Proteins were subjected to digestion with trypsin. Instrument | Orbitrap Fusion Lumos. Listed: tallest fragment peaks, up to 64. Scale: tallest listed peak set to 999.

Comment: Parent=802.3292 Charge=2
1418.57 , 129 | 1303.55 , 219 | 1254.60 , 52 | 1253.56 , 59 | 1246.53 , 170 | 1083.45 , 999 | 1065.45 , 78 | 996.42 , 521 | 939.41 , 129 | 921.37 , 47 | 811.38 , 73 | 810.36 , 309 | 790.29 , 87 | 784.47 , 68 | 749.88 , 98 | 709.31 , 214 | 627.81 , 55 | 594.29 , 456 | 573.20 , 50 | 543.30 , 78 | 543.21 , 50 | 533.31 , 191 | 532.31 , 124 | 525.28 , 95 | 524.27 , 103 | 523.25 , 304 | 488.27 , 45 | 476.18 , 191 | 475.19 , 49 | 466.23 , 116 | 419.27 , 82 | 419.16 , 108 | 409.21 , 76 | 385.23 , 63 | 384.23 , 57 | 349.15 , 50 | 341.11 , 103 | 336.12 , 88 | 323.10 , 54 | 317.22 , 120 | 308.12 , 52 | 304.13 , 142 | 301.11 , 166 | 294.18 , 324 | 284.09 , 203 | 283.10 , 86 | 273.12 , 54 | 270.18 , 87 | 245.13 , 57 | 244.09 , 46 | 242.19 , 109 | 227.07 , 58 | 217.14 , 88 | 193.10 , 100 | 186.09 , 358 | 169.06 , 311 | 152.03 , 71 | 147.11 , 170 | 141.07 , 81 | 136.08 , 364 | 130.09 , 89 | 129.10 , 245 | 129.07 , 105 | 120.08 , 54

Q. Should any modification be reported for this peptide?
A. No modification to report.

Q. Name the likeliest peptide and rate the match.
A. GQDGYSGETDAGGDFK [secure, 99%]

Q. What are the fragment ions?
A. 120.08: F immonium | 129.07: internal-AG | 129.10: y1-H2O | 130.09: y1-NH3 | 136.08: Y immonium | 147.11: y1 | 169.06: b2-NH3 | 186.09: b2 | 244.09: internal-QD | 273.12: a3 | 283.10: b3-H2O | 284.09: b3-NH3 | 294.18: y2 | 301.11: b3 | 308.12: internal-GYS | 336.12: internal-DGY | 341.11: b4-NH3 | 409.21: y3 | 466.23: y4 | 523.25: y5 | 594.29: y6 | 709.31: y7 | 810.36: y8 | 939.41: y9 | 996.42: y10 | 1065.45: y11-H2O | 1083.45: y11 | 1246.53: y12 | 1303.55: y13 | 1418.57: y14

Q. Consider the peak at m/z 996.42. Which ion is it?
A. Peak m/z 996.42 -> y10: the last 10 residues (GETDAGGDFK), charge 1+.